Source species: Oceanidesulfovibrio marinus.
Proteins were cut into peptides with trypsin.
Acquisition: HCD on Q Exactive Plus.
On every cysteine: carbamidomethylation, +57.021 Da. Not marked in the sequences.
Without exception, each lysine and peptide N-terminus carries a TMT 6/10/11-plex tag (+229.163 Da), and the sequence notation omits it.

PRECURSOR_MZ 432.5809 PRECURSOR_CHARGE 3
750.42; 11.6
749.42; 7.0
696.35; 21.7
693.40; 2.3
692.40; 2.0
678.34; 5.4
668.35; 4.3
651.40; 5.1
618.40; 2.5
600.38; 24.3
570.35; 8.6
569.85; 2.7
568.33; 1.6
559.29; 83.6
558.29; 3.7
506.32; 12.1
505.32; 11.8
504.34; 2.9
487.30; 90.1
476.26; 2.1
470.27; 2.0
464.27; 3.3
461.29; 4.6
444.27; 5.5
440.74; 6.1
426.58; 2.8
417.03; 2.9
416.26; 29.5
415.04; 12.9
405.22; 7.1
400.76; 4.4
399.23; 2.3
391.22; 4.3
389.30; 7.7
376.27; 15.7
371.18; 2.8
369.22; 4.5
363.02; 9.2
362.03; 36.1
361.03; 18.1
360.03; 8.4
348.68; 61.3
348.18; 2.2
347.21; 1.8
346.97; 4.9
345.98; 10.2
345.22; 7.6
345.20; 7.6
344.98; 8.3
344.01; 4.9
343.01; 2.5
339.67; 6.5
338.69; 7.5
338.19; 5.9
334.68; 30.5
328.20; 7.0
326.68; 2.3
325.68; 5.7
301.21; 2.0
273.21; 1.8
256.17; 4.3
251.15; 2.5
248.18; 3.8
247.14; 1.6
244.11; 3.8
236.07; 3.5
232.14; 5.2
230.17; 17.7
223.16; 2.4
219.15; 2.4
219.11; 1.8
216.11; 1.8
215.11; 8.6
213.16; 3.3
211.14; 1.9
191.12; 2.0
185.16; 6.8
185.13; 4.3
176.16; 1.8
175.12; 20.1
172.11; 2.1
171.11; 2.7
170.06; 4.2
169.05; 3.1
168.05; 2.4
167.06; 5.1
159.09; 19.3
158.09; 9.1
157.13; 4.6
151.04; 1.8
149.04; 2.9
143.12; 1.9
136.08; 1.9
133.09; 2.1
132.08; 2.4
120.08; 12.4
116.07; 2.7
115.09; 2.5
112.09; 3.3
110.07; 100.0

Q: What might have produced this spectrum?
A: DVDHLAALGR, probability 0.99

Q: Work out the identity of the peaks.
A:
mz,ion
110.07,immonium H
112.09,immonium R-NH3
143.12,internal-LG-CO
157.13,internal-LA-CO
158.09,y1-NH3
171.11,internal-LG
175.12,y1
185.13,internal-LA
215.11,y2-NH3
223.16,internal-HL-CO
230.17,intact tag
232.14,y2
251.15,internal-HL
256.17,internal-LAA
328.20,y3-NH3
339.67,b4-H2O++
345.20,b1
345.22,y3
348.68,b4++
369.22,y7++
399.23,y4-NH3
405.22,b5++
416.26,y4
426.58,precursor-H2O+++
440.74,b6++
444.27,b2
470.27,y5-NH3
476.26,b7++
487.30,y5
559.29,b3
600.38,y6
668.35,a4
678.34,b4-H2O
696.35,b4